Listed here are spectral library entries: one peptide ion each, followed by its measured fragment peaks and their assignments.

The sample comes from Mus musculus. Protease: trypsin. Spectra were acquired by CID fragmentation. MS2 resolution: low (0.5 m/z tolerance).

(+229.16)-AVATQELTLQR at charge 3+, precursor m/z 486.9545
175.0 4 y1
230.1 4
244.3 2
248.3 1
251.1 3
253.1 2
286.3 3
303.1 6 y2
304.0 3
315.8 3
331.3 2
341.8 9 b5-18^2+
350.6 6
359.4 6
367.2 3
368.2 2
371.2 2
372.1 3
376.2 10
380.4 3
399.2 1
406.1 2
413.6 2
415.2 19 b6^2+
416.1 16
417.0 3
419.2 2
426.9 2
427.8 2
432.9 2
434.7 3
443.2 3
444.1 3
447.1 2
451.6 25
453.3 4
456.5 2
457.9 14
459.2 6
462.3 2
464.3 2
465.6 4
466.7 3
468.3 2
469.1 6
470.2 3
471.0 4
471.8 51 b7^2+
473.2 4
475.5 50
476.7 2
477.9 11
478.7 4
479.7 11
480.9 100 parent-18^3+
481.7 4
482.4 11
500.1 2
501.2 2
504.3 3
505.2 20
506.3 3
508.2 2
508.9 1
510.2 3
513.9 2
515.1 12
517.2 24 y4
518.1 5 y4 13C
522.3 27 b8^2+
523.5 2
527.4 2
548.1 3
553.6 1
567.3 2
569.8 24 b9-18^2+
571.9 4
578.7 8
582.3 2
587.2 2
588.2 3
596.1 3
600.3 8
609.5 2
610.3 30
614.4 3
629.2 2
630.2 6 y5
631.1 2 y5 13C
637.4 2
642.6 5
643.5 12
648.6 2
651.0 1
700.0 2
723.1 5
759.1 6
760.3 2
829.4 5 b6
830.4 2 b6 13C
Confidence: firm

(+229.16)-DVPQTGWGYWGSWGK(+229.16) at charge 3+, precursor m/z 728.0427
376.2 12 y1
377.2 3 y1 13C
432.4 3
433.3 75 y2
434.2 12 y2 13C
444.2 15 b2
445.2 2 b2 13C
466.5 4
473.2 19
474.1 4
475.4 11 y6^2+
507.0 2
507.8 3
535.8 6
576.5 4
585.3 3
586.2 8
617.4 13 b9^2+
618.3 3
619.3 13 y3
620.4 4 y3 13C
621.2 7
656.7 4
659.0 5
663.6 3
669.3 8 b4
670.3 3 b4 13C
674.0 6
677.3 4
679.3 4
682.0 3
684.9 6
688.0 11
693.2 3
695.9 5
697.8 6
698.9 8
700.2 5
702.0 7
706.3 10 y4
707.0 7
708.0 3
710.1 23 b10^2+
710.9 35
714.7 3
716.2 13
719.4 9
720.2 2
720.9 3
722.2 14 parent-18^3+
739.1 31 b11^2+
745.2 5
750.4 5
757.1 5
759.3 2
763.7 66 y5
765.0 4
767.8 3
768.5 3
770.3 3 b5
773.5 3
777.8 3
782.5 27 b12^2+
785.5 5
786.5 3
789.0 8
790.5 4
792.2 16
805.3 2
822.3 3
826.4 2
827.3 4 b6
832.4 4
838.2 4
847.1 4
852.9 9
857.4 3
858.5 3
861.1 3
862.0 3
866.6 100 b13-18^2+
870.2 3
871.1 3
875.5 15 b13^2+
876.4 3
888.7 3
895.4 4
904.1 19 b14^2+
946.6 2
949.3 7
950.2 3
985.0 3
1013.3 9 b7
1014.5 5 b7 13C
1018.3 8
1071.4 4
1233.5 9 b9
1234.5 5 b9 13C
1235.4 2
1289.2 2
Confidence: firm

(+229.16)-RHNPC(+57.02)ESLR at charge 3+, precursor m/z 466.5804
158.0 7
175.1 16 y1
193.8 3
218.1 3
230.1 4
239.8 4
245.8 5
248.2 3
252.1 3
253.6 6
262.2 5
270.7 3
271.3 2
272.1 2
275.5 2
288.3 9 y2
296.9 13
305.4 3
310.7 22
319.2 15 b3^2+
344.1 9
355.5 4
364.8 4
367.0 3
370.7 10
372.2 6
375.2 24 y3
376.1 4 y3 13C
381.2 39 y6^2+
386.2 10 b1
387.6 2
391.0 3
393.3 2
396.6 5
402.6 4
405.5 3
408.3 3
412.2 4
413.9 21
416.9 4
418.4 3
421.3 10
422.2 5
424.9 5
425.9 12
427.2 3
428.4 3
429.9 3
430.7 7
431.8 86
433.5 7
434.7 15
436.3 25
438.1 6
439.0 6
440.5 28
443.5 4
444.6 10
445.9 34
448.5 50
449.7 8
450.4 8
451.0 9
451.7 4
452.5 9
455.1 38
457.1 41
458.3 9
459.9 3
460.7 94 parent-18^3+
461.7 3
498.4 16
504.1 12 y4
505.2 3 y4 13C
506.5 30 y8^2+
512.2 50 b6^2+
523.2 3
533.6 2
540.4 3
541.3 3
546.7 42
555.7 56 b7^2+
563.4 2
589.0 2
590.0 3
592.0 2
597.0 2
598.3 39
602.9 15
603.7 8
612.3 78 b8^2+
620.1 40
621.4 100
635.6 3
636.9 2
664.1 7
761.2 33 y6
762.3 6 y6 13C
773.6 3
875.2 5
Confidence: firm

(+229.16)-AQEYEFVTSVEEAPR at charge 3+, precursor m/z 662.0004
272.2 26 y2
273.2 5
330.2 3
343.3 14 y3
344.3 2
376.2 4
387.2 6
388.7 10
399.7 3
419.2 4
445.0 7
472.2 14 y4
473.3 5 y4 13C
499.4 15 b6^2+
537.5 3
546.1 4
548.8 45 b7^2+
551.8 3
555.7 3
559.2 3
567.9 3 y10^2+
571.3 3
576.5 5
583.0 3
585.2 18
588.0 3
590.6 9
593.9 12
595.8 6
599.5 39 b8^2+
601.3 51 y5
602.3 13 y5 13C
605.2 9
614.6 3
616.2 3
617.2 2
617.9 3
621.1 3
623.2 3
625.0 27
626.7 7
627.4 8
630.3 3
632.3 3 y11^2+
633.9 36 b9-18^2+
634.8 3
636.2 18
637.7 4
640.4 3
641.2 9
642.7 7
644.5 20
645.8 8
646.4 4
647.4 13
648.7 4
650.1 20
651.3 11
652.2 7
653.2 14
653.9 4
654.8 3
656.1 17 parent-18^3+
682.1 2
683.2 39 b10-18^2+ or y6-17
683.9 59
690.2 4
692.6 18 b10^2+
700.3 9 y6
701.4 5 y6 13C
703.2 4
742.4 2
757.1 24 b11^2+
776.3 5
787.2 15 y7
788.3 8 y7 13C
790.7 10
798.3 8
799.3 7
805.3 5
812.6 3
813.8 3
821.7 38 b12^2+
850.2 8 b5
851.3 3 b5 13C
857.3 100 b13^2+
878.3 3
888.3 14 y8
889.3 6 y8 13C
890.2 3
904.3 4
905.5 9 b14^2+
915.2 3
987.9 4
997.4 6 b6
1005.4 2
1006.4 4
1096.3 7
1097.5 5
1186.6 2
Confidence: firm

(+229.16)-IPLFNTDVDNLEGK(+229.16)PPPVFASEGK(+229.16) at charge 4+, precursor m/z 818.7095
343.2 1
376.2 2
415.2 2
433.2 11 y2
434.2 3
544.2 4 y3-18
545.2 1 y3-18 13C
562.1 2 y3
563.1 1
609.1 2
610.3 1
620.1 2
620.9 3
629.2 23 y10^2+
630.0 25
649.2 3 y4
650.2 1 y4 13C
660.6 1
666.9 6
672.6 24
679.9 2
705.8 2
720.2 1
736.7 19 b11^2+
784.0 2
789.7 1
791.3 1
792.8 3
798.1 8
801.3 9 b12^2+
803.2 2
804.2 1
806.1 1
807.2 4
808.2 2
809.2 2
810.2 3
825.2 3
826.1 2
827.4 1
836.5 3 y12^2+
837.5 4
851.7 2
875.6 5
880.8 1
882.1 1
898.4 1
901.3 7
904.8 1
941.6 4
947.5 3
948.2 1
966.2 1
967.1 2
999.7 3
1008.5 100 b14^2+
1056.9 1
1203.4 1
1204.1 1
1257.3 5
1258.4 7
1259.5 3
1312.8 1
Confidence: firm